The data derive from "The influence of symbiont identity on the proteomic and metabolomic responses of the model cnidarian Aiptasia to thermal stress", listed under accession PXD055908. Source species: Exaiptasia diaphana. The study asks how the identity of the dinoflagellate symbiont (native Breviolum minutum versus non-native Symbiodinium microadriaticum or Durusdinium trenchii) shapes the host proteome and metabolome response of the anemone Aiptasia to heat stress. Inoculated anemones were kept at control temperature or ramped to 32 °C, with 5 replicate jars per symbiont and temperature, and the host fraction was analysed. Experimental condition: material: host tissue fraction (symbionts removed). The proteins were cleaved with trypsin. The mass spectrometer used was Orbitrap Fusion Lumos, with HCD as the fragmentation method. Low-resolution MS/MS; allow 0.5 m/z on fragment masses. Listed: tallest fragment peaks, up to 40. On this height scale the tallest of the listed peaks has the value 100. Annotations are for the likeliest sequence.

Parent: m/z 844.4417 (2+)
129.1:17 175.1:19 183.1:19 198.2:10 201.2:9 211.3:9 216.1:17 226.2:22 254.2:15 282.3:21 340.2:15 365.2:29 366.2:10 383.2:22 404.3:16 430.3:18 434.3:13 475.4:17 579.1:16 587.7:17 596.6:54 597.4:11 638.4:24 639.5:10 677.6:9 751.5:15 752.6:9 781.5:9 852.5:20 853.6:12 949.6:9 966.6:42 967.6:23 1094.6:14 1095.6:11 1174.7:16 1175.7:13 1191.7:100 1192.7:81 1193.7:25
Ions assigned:
- 175.1: y1 +R
- 404.3: y3 +TK
- 475.4: y4 +A
- 638.4: y5 +Y
- 751.5: y6 +L
- 852.5: y7 +T
- 966.6: y8 +N
- 1094.6: y9 +Q
- 1191.7: y10 +P
- 596.6: y10^2
- 183.1: b2 +[-17.0265]-QA
- 282.3: b3 +V
- 383.2: b4 +T
- 949.6: y8-NH3
- 1174.7: y10-NH3
- 365.2: b4-H2O
- 254.2: a3
- 639.5: y5 isotope
- 752.6: y6 isotope
- 853.6: y7 isotope
- 967.6: y8 isotope
- 1095.6: y9 isotope
- 1175.7: y10-NH3 isotope
- 1192.7: y10 isotope
Candidate peptides:
1. [-17.0265]-QAVTNPQNTLYATKR - 0.99
Modified residues: cyclisation to pyroglutamate on the N-terminus
Intensity explained: 73%
Bond coverage: 12 of 14
Protein match: Stress-70 protein, mitochondrial (A0A913WPM3)
Taxon: Exaiptasia diaphana
Order not shown by the fragments: Q1-A2, T13-K14